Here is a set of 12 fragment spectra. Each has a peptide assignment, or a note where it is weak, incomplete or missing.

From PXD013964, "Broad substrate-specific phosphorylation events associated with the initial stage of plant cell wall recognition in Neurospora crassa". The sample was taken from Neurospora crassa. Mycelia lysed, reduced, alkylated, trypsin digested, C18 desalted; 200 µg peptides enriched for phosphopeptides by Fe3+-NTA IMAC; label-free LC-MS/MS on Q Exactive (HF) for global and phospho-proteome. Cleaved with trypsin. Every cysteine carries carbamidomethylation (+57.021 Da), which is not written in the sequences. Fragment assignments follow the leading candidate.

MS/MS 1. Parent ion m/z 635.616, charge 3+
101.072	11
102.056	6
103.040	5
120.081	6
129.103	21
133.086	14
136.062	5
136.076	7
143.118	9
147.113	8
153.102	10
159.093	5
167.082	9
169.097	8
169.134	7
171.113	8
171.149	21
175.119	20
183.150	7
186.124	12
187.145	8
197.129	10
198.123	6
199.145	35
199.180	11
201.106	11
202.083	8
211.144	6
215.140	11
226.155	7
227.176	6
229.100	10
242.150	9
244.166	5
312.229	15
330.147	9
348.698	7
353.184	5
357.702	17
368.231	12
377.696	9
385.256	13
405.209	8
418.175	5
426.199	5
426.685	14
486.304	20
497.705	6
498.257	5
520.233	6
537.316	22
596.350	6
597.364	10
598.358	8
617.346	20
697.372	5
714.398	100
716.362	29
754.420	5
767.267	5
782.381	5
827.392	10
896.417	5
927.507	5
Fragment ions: {"175.12": "y1 +R", "385.26": "y3 +PI", "486.30": "y4 +T", "617.35": "y5 +M", "714.40": "y6 +P", "357.70": "y6++", "927.51": "y8 +NV", "202.08": "b2 +SN", "368.23": "y3-NH3", "697.37": "y6-NH3", "348.70": "y6-H2O++", "767.27": "b7-H3PO4", "497.71": "b9-H3PO4++", "330.15": "PMT internal"}
Candidate: SNS(+79.97)KSNS(+79.97)INVPMTPIR
Probability: 0.35
Other candidates: SNSKS(+79.97)NS(+79.97)INVPMTPIR (0.30); SNS(+79.97)KS(+79.97)NSINVPMTPIR (0.25)

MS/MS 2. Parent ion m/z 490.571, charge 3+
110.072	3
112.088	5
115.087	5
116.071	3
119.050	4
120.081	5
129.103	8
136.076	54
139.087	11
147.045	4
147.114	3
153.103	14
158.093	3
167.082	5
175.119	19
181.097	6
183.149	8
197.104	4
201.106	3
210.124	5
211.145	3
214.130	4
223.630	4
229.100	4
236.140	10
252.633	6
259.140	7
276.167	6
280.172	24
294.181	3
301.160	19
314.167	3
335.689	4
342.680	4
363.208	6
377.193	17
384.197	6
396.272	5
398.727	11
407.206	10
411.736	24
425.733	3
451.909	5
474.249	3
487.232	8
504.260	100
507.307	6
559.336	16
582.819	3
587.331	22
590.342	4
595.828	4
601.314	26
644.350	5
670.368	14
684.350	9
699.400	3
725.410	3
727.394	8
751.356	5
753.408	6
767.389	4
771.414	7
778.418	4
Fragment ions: {"175.12": "y1 +R", "276.17": "y2 +T", "407.21": "y3 +M", "504.26": "y4 +P", "252.63": "y4++", "601.31": "y5 +P", "301.16": "y5++", "377.19": "b3 +YGR", "474.25": "b4 +P", "587.33": "b5 +L", "158.09": "y1-NH3", "259.14": "y2-NH3", "487.23": "y4-NH3", "684.35": "y6-H3PO4", "342.68": "y6-H3PO4++", "670.37": "b6-H2O", "335.69": "b6-H2O++", "771.41": "b7-H3PO4", "559.34": "a5", "183.15": "PL-CO internal", "201.11": "PM-CO internal", "211.15": "PL internal", "214.13": "GR internal", "229.10": "PM internal", "112.09": "imm. R-NH3", "136.08": "imm. Y"}
Candidate: YGRPLTT(+79.97)PPMTR
Probability: 0.90
Other candidates: YGRPLT(+79.97)TPPMTR (0.05)

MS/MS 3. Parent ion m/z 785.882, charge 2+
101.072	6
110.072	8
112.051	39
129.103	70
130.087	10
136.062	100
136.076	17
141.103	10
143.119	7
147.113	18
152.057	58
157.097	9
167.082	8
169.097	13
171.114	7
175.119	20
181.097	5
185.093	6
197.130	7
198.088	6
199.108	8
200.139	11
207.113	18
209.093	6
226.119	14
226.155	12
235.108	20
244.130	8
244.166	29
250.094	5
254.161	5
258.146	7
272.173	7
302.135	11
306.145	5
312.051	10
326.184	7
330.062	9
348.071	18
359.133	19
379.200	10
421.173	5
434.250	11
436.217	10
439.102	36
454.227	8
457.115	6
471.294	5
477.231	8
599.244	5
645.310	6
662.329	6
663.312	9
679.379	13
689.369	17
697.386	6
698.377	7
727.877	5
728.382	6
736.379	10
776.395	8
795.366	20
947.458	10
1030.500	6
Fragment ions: {"147.11": "y1 +K", "244.17": "y2 +P", "599.24": "y5 +SST(+79.97)", "795.37": "y7 +PV", "235.11": "b2 +YA", "306.15": "b3 +A", "421.17": "b4 +D", "663.31": "b6 +KN", "776.40": "b7 +I", "129.10": "y1-H2O", "130.09": "y1-NH3", "226.16": "y2-H2O", "697.39": "y7-H3PO4", "207.11": "a2", "136.08": "imm. Y"}
Candidate: YAADKNIPVSST(+79.97)PK
Probability: 0.45
Other candidates: YAADKNIPVS(+79.97)STPK (0.30); YAADKNIPVSS(+79.97)TPK (0.25)

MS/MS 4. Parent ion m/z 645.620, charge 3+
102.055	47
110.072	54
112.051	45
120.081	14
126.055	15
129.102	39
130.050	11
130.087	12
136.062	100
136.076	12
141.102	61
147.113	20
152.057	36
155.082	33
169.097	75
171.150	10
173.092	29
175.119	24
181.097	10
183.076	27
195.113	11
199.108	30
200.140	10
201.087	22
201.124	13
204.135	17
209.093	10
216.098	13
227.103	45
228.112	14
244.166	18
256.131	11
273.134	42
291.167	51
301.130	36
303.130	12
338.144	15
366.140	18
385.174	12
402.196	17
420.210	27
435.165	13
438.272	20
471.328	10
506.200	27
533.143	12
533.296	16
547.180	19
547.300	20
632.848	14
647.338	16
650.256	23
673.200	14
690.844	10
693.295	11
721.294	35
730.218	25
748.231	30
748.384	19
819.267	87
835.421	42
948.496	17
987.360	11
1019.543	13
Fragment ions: {"147.11": "y1 +K", "204.14": "y2 +G", "291.17": "y3 +S", "420.21": "y4 +E", "533.30": "y5 +I", "647.34": "y6 +N", "748.38": "y7 +T", "835.42": "y8 +S", "948.50": "y9 +L", "1019.54": "y10 +A", "366.14": "b3 +(+42.01)-ADH", "533.14": "b4 +S(+79.97)", "748.23": "b7 +ASG", "819.27": "b8 +A", "987.36": "b10 +PA", "129.10": "y1-H2O", "130.09": "y1-NH3", "402.20": "y4-H2O", "435.17": "b4-H3PO4", "506.20": "b5-H3PO4", "673.20": "b6-H2O", "650.26": "b7-H3PO4", "730.22": "b7-H2O", "721.29": "b8-H3PO4", "201.09": "a2", "338.14": "a3", "141.10": "AP-CO internal", "169.10": "AP internal", "201.12": "LS internal", "216.10": "TN internal", "303.13": "STN internal", "102.06": "imm. E", "110.07": "imm. H"}
Candidate: (+42.01)-ADHS(+79.97)ASGAPALSTNIESGK
Probability: 0.99
Other candidates: none found

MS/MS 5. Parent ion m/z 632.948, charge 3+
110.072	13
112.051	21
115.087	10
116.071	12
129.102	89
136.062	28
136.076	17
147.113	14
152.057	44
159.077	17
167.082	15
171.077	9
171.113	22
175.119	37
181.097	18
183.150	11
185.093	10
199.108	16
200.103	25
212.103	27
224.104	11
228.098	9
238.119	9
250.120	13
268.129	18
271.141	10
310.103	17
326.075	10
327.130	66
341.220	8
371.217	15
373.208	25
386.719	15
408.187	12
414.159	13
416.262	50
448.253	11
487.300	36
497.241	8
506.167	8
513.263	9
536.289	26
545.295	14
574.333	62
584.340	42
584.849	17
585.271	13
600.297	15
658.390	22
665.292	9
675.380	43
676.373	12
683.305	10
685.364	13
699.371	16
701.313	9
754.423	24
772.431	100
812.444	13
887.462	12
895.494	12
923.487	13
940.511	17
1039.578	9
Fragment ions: {"175.12": "y1 +R", "416.26": "y4 +GAI", "487.30": "y5 +A", "574.33": "y6 +S", "675.38": "y7 +T", "772.43": "y8 +P", "386.72": "y8++", "887.46": "y9 +D", "159.08": "b2 +TG", "326.08": "b3 +S(+79.97)", "754.42": "y8-H2O", "228.10": "b3-H3PO4", "506.17": "b5-H2O", "701.31": "b8-H3PO4", "600.30": "prec-H3PO4+++", "200.10": "AGA internal", "327.13": "PND internal"}
Candidate: TGS(+79.97)PTSTSPNDPTSAGAIR
Probability: 0.90
Other candidates: none found

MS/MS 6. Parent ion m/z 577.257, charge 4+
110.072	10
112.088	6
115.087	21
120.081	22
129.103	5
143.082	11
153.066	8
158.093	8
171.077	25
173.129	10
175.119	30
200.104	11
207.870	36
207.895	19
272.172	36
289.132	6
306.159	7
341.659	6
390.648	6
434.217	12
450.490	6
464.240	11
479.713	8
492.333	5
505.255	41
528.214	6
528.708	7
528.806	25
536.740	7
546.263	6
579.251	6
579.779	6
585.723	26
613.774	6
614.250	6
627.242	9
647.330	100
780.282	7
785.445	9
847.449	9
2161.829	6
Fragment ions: {"175.12": "y1 +R", "306.16": "y2 +M", "434.22": "y3 +Q", "505.26": "y4 +A", "647.33": "y6 +AA", "847.45": "y8 +SI", "780.28": "b6", "390.65": "b6++", "528.71": "b8++ +FE", "585.72": "b9++ +N", "158.09": "y1-NH3", "289.13": "y2-NH3", "464.24": "b4-H3PO4", "341.66": "b6-H3PO4++", "479.71": "b8-H3PO4++", "536.74": "b9-H3PO4++", "627.24": "b10-H2O++", "115.09": "AA-CO internal", "143.08": "AA internal", "200.10": "AQ internal", "110.07": "imm. H", "112.09": "imm. R-NH3", "120.08": "imm. F"}
Candidate: TRS(+79.97)HM(+15.99)AFENTSTSIAAAQMR
Probability: 0.70
Other candidates: T(+79.97)RSHM(+15.99)AFENTSTSIAAAQMR (0.30)

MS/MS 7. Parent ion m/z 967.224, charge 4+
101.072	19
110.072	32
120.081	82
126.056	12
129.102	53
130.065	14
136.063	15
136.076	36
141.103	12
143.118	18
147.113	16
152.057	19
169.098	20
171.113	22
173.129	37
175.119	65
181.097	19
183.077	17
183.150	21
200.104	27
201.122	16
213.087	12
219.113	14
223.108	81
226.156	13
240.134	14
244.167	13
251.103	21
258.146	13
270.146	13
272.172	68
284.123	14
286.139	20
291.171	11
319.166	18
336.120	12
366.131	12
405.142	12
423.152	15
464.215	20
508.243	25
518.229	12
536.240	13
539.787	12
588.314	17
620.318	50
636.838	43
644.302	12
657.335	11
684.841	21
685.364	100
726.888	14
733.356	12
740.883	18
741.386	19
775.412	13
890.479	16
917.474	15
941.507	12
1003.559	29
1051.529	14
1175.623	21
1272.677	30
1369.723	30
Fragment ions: {"175.12": "y1 +R", "272.17": "y2 +P", "644.30": "y5 +NEE", "941.51": "y8 +ALL", "539.79": "y9++ +H", "1175.62": "y10 +P", "588.31": "y10++", "1272.68": "y11 +P", "636.84": "y11++", "1369.72": "y12 +P", "685.36": "y12++", "251.10": "b2 +SY", "366.13": "b3 +D", "423.15": "b4 +G", "536.24": "b5 +L", "726.89": "y13-H3PO4++", "775.41": "y14-H3PO4++", "1051.53": "y20-H3PO4++", "405.14": "b4-H2O", "518.23": "b5-H2O", "733.36": "b14-NH3++", "223.11": "a2", "508.24": "a5", "141.10": "PA-CO internal", "143.12": "GL-CO internal", "169.10": "PA internal", "171.11": "GL internal", "173.13": "IS-CO internal", "201.12": "IS internal", "213.09": "PD internal", "240.13": "ISG-H2O internal", "258.15": "ISG internal", "270.15": "PAT internal", "284.12": "PDA internal", "286.14": "DGL internal", "336.12": "YDG internal", "101.07": "imm. Q", "110.07": "imm. H", "136.08": "imm. Y"}
Candidate: SYDGLQPISGVLDHALPATPDAPT(+79.97)PPPHALLNEEPR
Probability: 0.85
Other candidates: none found

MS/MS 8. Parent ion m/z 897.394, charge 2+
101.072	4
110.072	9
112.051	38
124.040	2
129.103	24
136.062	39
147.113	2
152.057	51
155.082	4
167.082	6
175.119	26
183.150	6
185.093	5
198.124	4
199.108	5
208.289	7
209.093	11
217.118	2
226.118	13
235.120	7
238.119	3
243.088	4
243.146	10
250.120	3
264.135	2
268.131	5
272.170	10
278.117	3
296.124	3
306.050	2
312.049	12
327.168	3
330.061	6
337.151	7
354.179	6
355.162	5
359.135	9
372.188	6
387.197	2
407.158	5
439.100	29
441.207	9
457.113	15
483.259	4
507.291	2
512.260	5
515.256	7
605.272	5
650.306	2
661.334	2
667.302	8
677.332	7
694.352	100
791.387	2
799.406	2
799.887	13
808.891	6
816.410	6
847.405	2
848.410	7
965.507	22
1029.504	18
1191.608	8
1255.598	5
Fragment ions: {"175.12": "y1 +R", "387.20": "y3 +PD", "1029.50": "y9", "515.26": "y9++", "1255.60": "y11 +PE", "243.15": "b2 +NK", "372.19": "b3 +E", "965.51": "y9-CH4SO", "483.26": "y9-CH4SO++", "1191.61": "y11-CH4SO", "791.39": "y14-H3PO4++", "226.12": "b2-NH3", "354.18": "b3-H2O", "355.16": "b3-NH3", "441.21": "b4-H3PO4", "667.30": "b6-H3PO4", "848.41": "prec-H3PO4++"}
Candidate: NKES(+79.97)PEPPLTM(+15.99)SPDR
Probability: 0.99
Other candidates: none found

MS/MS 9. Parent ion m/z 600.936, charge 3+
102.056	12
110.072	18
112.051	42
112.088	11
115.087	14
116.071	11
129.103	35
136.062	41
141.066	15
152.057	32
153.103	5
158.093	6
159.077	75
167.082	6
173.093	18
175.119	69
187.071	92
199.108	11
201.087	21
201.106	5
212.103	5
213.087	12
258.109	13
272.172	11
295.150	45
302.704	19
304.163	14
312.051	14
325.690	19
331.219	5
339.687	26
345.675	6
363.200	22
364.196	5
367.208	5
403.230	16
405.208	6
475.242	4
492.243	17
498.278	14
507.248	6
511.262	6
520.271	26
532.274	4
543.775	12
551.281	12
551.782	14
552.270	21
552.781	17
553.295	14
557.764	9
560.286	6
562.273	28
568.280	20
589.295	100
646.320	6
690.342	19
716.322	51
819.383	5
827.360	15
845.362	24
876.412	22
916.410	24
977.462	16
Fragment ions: {"175.12": "y1 +R", "363.20": "y3 +TS", "492.24": "y4 +E", "589.30": "y5 +P", "295.15": "y5++", "690.34": "y6 +T", "345.68": "y6++", "819.38": "y7 +E", "876.41": "y8 +G", "977.46": "y9 +T", "158.09": "y1-NH3", "498.28": "b5-H3PO4", "507.25": "b10-H3PO4++", "557.76": "b11-H3PO4++", "568.28": "prec-H3PO4+++", "102.06": "imm. E", "112.09": "imm. R-NH3"}
Candidate: S(+79.97)GSRKPMTGETPETSR
Probability: 0.55
Other candidates: SGS(+79.97)RKPMTGETPETSR (0.45)

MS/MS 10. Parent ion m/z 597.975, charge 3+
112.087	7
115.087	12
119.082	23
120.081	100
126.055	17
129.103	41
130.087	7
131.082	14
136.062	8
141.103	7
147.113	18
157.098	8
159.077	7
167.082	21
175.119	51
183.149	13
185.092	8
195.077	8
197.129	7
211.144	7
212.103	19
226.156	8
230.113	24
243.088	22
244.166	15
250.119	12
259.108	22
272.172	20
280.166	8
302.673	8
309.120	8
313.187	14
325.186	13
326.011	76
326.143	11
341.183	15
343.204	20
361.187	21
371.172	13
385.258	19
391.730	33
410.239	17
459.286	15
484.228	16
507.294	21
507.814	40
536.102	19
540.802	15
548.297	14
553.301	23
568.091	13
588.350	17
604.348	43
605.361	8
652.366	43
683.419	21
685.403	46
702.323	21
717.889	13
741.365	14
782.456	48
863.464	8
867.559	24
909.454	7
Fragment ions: {"147.11": "y1 +K", "244.17": "y2 +P", "702.32": "y6", "197.13": "b2 +VP", "652.37": "b6", "863.46": "b8 +PN", "129.10": "y1-H2O", "130.09": "y1-NH3", "226.16": "y2-H2O", "313.19": "y3-H3PO4", "157.10": "y3-H3PO4++", "410.24": "y4-H3PO4", "507.29": "y5-H3PO4", "604.35": "y6-H3PO4", "302.67": "y6-H3PO4++"}
Candidate: VPINLDPNNLPPPS(+79.97)PK
Probability: 0.99
Other candidates: none found

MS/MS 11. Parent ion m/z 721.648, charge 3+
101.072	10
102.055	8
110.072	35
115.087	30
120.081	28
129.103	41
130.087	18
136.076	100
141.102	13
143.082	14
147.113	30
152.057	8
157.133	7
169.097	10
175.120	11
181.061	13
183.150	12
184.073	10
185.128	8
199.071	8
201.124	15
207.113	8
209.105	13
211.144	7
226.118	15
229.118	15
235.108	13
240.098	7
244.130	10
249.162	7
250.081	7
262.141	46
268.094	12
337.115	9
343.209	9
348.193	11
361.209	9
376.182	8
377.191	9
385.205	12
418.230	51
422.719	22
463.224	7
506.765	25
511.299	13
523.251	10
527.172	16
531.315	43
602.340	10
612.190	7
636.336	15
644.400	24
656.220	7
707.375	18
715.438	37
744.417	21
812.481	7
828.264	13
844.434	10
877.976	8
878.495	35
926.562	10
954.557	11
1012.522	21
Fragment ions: {"147.11": "y1 +K", "262.14": "y2 +D", "361.21": "y3 +V", "418.23": "y4 +G", "531.32": "y5 +L", "644.40": "y6 +I", "715.44": "y7 +A", "878.50": "y8 +Y", "129.10": "y1-H2O", "130.09": "y1-NH3", "244.13": "y2-H2O", "199.07": "b2-H3PO4", "102.06": "a1", "348.19": "LYA internal", "136.08": "imm. Y"}
Candidate: (+42.01)-SS(+79.97)SSGDEGDLDLYAILGVDK
Probability: 0.30
Other candidates: (+42.01)-SSSS(+79.97)GDEGDLDLYAILGVDK (0.25); (+42.01)-SSS(+79.97)SGDEGDLDLYAILGVDK (0.20); (+42.01)-S(+79.97)SSSGDEGDLDLYAILGVDK (0.10)

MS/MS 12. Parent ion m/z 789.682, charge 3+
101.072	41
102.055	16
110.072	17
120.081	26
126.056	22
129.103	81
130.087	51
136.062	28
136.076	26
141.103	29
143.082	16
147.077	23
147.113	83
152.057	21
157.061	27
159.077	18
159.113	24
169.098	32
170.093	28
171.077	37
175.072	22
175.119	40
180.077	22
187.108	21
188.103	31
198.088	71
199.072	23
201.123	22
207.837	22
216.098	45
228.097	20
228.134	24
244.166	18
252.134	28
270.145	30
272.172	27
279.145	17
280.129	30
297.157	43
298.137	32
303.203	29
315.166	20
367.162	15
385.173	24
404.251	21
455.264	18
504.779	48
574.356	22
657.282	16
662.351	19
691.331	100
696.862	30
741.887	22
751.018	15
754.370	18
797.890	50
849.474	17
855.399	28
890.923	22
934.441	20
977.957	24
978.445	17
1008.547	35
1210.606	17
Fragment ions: {"147.11": "y1 +K", "303.20": "y3 +GV", "404.25": "y4 +T", "574.36": "y6 +GL", "1008.55": "y9 +YRD", "504.78": "y9++", "1210.61": "y11 +SD", "662.35": "y12++ +L", "216.10": "b2 +QS", "315.17": "b3 +V", "129.10": "y1-H2O", "130.09": "y1-NH3", "696.86": "y13-H3PO4++", "754.37": "y14-H3PO4++", "797.89": "y15-H3PO4++", "855.40": "y16-H3PO4++", "890.92": "y17-H3PO4++", "934.44": "y18-H3PO4++", "977.96": "y19-H3PO4++", "198.09": "b2-H2O", "199.07": "b2-NH3", "297.16": "b3-H2O", "298.14": "b3-NH3", "385.17": "b4-NH3", "657.28": "b7-H2O", "101.07": "a1", "188.10": "a2", "147.08": "SS-CO internal", "157.06": "SS-H2O internal", "159.08": "SA internal", "159.11": "SV-CO internal", "169.10": "SV-H2O internal", "175.07": "SS internal", "187.11": "SV internal", "201.12": "LS internal", "136.08": "imm. Y"}
Candidate: QSVSSADSDS(+79.97)LSDYRDGLTGVK
Probability: 0.95
Other candidates: none found